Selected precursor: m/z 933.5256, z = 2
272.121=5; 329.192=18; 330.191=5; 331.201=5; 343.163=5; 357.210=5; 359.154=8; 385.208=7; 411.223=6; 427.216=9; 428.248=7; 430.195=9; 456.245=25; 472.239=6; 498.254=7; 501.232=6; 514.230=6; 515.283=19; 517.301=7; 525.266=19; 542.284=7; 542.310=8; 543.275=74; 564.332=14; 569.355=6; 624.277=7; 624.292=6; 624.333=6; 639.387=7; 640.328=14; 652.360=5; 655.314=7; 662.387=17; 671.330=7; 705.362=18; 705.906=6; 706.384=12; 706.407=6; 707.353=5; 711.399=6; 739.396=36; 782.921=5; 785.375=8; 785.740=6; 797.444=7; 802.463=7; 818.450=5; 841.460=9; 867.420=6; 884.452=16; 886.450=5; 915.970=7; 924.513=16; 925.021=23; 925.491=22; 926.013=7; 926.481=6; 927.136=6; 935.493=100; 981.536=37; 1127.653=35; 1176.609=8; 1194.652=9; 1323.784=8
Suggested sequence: AIAEASPVPVILYNVPGR
Confidence: 99%
Other possibilities: nothing close
Modified residues: none
Calculated monoisotopic mass: 1865.0411 Da
Matched intensity: 51%
Observed mass: 1865.037 Da
Matched peaks:
272.121	internal AEA
329.192	y3+
357.210	a4+
359.154	internal AEAS
385.208	b4+
428.248	a5+
456.245	b5+
515.283	a6+
525.266	b6-H2O+
542.310	y5+
543.275	b6+
564.332	y10++
640.328	b7+
662.387	y12++
705.362	y6+
705.906	y13++
706.407	y13++ iso1
711.399	a8+
739.396	b8+
797.444	y15-NH3++
818.450	y7+
841.460	y16++
924.513	p-H2O++
925.021	p-NH3++
1127.653	y10+
1323.784	y12+
Probable co-eluting peptide: VSAIDNANVPFINSLYK/2 at m/z 932.99, with y5+ 624.333, b7+ 671.330, b8+ 785.375, y8+ 981.536, y10+ 1194.652

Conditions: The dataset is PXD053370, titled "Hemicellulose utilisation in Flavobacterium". Derived from Flavobacterium sp. F52. Sample details: strain: DSM2064 (UW101); material: whole cells; medium: minimal A medium with xyloglucan. Enzyme: trypsin. Instrument of acquisition: Orbitrap Fusion.